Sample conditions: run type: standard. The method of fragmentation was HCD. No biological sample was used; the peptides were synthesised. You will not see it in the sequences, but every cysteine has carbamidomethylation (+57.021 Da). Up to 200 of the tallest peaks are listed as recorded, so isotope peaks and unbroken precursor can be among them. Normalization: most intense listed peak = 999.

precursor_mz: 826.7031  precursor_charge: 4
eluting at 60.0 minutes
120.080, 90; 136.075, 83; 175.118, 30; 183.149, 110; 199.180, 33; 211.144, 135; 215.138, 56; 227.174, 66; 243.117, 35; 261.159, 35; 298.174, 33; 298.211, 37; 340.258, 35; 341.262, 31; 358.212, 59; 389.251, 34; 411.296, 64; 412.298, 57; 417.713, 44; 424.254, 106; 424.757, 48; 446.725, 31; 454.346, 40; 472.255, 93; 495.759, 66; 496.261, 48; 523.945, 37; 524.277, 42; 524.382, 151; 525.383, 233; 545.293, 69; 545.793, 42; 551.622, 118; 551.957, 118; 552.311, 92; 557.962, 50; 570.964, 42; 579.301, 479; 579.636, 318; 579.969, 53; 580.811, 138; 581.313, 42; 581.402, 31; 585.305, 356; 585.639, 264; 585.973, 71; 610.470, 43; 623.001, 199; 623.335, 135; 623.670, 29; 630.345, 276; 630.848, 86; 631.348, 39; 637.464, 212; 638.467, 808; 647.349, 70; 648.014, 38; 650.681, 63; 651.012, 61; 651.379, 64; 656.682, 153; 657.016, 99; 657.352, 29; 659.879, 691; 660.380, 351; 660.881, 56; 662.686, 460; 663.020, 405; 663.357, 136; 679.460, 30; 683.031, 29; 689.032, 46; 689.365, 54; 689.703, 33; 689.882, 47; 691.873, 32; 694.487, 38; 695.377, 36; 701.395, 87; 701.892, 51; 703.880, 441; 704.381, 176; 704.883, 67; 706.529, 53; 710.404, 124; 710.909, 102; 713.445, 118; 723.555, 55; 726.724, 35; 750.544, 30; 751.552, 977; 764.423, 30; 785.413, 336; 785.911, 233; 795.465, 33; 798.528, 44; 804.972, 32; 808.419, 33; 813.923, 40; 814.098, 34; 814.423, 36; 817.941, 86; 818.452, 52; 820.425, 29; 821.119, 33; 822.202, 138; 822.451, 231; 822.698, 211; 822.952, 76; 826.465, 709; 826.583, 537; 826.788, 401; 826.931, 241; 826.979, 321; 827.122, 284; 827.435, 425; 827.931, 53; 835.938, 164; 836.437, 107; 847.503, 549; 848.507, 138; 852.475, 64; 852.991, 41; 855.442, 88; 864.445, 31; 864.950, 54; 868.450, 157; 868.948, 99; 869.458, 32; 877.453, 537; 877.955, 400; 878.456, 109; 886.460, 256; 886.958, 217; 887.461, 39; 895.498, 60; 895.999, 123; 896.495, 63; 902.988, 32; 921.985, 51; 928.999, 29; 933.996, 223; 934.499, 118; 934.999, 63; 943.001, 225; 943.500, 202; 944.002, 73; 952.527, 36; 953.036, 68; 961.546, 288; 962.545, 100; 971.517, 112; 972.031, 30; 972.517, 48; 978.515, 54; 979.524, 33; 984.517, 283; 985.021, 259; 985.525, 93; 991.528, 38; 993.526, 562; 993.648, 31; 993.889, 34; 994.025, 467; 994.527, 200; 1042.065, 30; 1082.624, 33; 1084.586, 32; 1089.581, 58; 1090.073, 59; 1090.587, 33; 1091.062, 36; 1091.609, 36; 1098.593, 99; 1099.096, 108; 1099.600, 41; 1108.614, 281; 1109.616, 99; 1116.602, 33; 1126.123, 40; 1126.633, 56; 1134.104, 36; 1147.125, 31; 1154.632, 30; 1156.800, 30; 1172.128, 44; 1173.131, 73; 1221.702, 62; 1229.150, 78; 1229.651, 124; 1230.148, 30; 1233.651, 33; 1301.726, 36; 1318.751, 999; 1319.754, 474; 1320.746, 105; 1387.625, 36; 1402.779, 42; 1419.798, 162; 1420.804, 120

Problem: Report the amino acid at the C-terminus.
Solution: Arginine (R).

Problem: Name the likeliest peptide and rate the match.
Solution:
1) PGSRDALHGVVAVFYTTLTPLFNPVVYTLR, 99%

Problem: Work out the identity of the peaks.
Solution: 120.08 (immonium F); 136.08 (immonium Y); 175.12 (y1); 183.15 (PL-CO internal); 211.14 (PL internal); 215.14 (TL internal); 261.16 (LF internal); 358.21 (PLF internal); 389.25 (y3); 417.71 (b8(2+)); 424.25 (y7(2+)); 424.76 (y7(2+) isotope); 472.26 (PLFN internal); 495.76 (b10(2+)); 496.26 (b10(2+) isotope); 523.95 (b15(3+)); 524.28 (b15(3+) isotope); 545.29 (b11(2+)); 545.79 (b11(2+) isotope); 552.31 (y4); 580.81 (b12(2+)); 581.31 (b12(2+) isotope); 630.35 (b13(2+)); 630.85 (b13(2+) isotope); 631.35 (b13(2+) 2nd isotope); 651.38 (y5); 659.88 (y11(2+)); 660.38 (y11(2+) isotope); 660.88 (y11(2+) 2nd isotope); 662.69 (b19(3+)); 663.02 (b19(3+) isotope); 663.36 (b19(3+) 2nd isotope); 701.40 (y12-H2O(2+)); 701.89 (y12-H2O(2+) isotope); 703.88 (b14(2+)); 704.38 (b14(2+) isotope); 704.88 (b14(2+) 2nd isotope); 710.40 (y12(2+)); 710.91 (y12(2+) isotope); 785.41 (b15(2+)); 785.91 (b15(2+) isotope); 822.20 (prec-H2O(4+)); 822.45 (prec-NH3(4+)); 822.70 (prec-NH3(4+) isotope); 822.95 (prec-NH3(4+) 2nd isotope); 835.94 (b16(2+)); 836.44 (b16(2+) isotope); 847.50 (y7); 848.51 (y7 isotope); 877.45 (b17-H2O(2+)); 877.96 (b17-H2O(2+) isotope); 878.46 (b17-H2O(2+) 2nd isotope); 886.46 (b17(2+)); 886.96 (b17(2+) isotope); 887.46 (b17(2+) 2nd isotope); 934.00 (b18-H2O(2+)); 934.50 (b18-H2O(2+) isotope); 935.00 (b18-H2O(2+) 2nd isotope); 943.00 (b18(2+)); 943.50 (b18(2+) isotope); 944.00 (b18(2+) 2nd isotope); 961.55 (y8); 962.55 (y8 isotope); 984.52 (b19-H2O(2+)); 985.02 (b19-H2O(2+) isotope); 985.53 (b19-H2O(2+) 2nd isotope); 993.53 (b19(2+)); 994.03 (b19(2+) isotope); 994.53 (b19(2+) 2nd isotope); 1089.58 (b11); 1090.59 (b11 isotope); 1098.59 (b21(2+)); 1099.10 (b21(2+) isotope); 1099.60 (b21(2+) 2nd isotope); 1108.61 (y9); 1109.62 (y9 isotope); 1172.13 (b22(2+)); 1221.70 (y10); 1229.15 (b23(2+)); 1229.65 (b23(2+) isotope); 1230.15 (b23(2+) 2nd isotope); 1301.73 (y11-NH3); 1318.75 (y11); 1319.75 (y11 isotope); 1320.75 (y11 2nd isotope); 1402.78 (y12-NH3); 1419.80 (y12); 1420.80 (y12 isotope)